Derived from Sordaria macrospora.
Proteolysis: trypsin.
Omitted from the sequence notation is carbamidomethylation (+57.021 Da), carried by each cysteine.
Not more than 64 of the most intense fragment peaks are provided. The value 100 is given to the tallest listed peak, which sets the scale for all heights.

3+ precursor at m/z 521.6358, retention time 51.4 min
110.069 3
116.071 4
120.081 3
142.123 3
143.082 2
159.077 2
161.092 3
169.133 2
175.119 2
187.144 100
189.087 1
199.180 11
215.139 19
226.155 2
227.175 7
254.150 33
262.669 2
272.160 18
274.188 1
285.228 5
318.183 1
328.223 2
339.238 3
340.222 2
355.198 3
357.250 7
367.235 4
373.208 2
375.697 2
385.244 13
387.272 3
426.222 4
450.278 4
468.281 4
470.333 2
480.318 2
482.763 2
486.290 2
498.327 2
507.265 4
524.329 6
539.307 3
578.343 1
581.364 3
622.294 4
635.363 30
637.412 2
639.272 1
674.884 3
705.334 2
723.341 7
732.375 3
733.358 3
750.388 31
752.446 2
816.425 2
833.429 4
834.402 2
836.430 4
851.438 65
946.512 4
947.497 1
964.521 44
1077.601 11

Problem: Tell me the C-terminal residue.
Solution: It is lysine (K).

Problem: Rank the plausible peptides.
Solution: TLGTLIITN[Deamidated]GQFRK
Match confidence: 99%
Alternatives: nothing close

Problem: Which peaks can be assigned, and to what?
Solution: 120.081: imm F; 159.077: internal GT; 187.144: a2; 199.180: internal LI-CO; 215.139: b2; 227.175: internal LI; 254.150: b3-H2O; 272.160: b3; 318.183: y5++; 328.223: internal TLI; 355.198: b4-H2O; 373.208: b4; 375.697: y6++; 385.244: internal LGTL; 426.222: y7++; 450.278: y3; 468.281: b5-H2O; 482.763: y8++; 486.290: b5; 539.307: y9++; 578.343: y4; 581.364: b6-H2O; 635.363: y5; 674.884: y12++; 733.358: y6-NH3; 750.388: y6; 833.429: y7-H2O; 834.402: y7-NH3; 851.438: y7; 946.512: y8-H2O; 947.497: y8-NH3; 964.521: y8; 1077.601: y9

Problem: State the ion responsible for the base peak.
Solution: The signal at m/z 187.144 is annotated a2: the first 2 residues (TL), charge 1+, minus CO.

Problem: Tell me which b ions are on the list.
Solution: b2, b3, b4 and b5.

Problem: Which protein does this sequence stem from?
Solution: DNA ligase (SMACR_00082, A0A8S8ZKB7), residues 138 to 151.